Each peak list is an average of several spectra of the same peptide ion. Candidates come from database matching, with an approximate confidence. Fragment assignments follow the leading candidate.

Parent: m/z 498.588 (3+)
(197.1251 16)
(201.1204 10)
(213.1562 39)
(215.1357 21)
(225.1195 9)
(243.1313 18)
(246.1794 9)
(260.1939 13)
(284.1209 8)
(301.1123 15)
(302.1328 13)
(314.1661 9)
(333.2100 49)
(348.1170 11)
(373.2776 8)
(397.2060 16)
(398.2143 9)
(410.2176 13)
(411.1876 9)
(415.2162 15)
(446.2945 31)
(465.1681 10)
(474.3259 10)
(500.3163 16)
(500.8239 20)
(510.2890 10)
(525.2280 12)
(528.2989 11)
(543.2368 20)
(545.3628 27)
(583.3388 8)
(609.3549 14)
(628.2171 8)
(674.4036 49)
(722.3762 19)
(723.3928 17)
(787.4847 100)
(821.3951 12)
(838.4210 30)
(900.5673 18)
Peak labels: 246.1794 (y2 +VK); 333.2100 (y3 +S); 446.2945 (y4 +L); 609.3549 (y5 +Y); 723.3928 (y6 +N); 838.4210 (y7 +D); 243.1313 (b2 +EL); 543.2368 (b6); 821.3951 (y7-NH3); 225.1195 (b2-H2O); 411.1876 (b4-H2O); 525.2280 (b6-H2O); 215.1357 (a2); 301.1123 (int GEGG)
Best hit: ELGEGGIDNYLSVK [99%]
Formula: C65H104N16O24
Backbone bonds with an ion: 8 of 13

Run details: The sample was taken from Zea mays. The experiment used CID for fragmentation.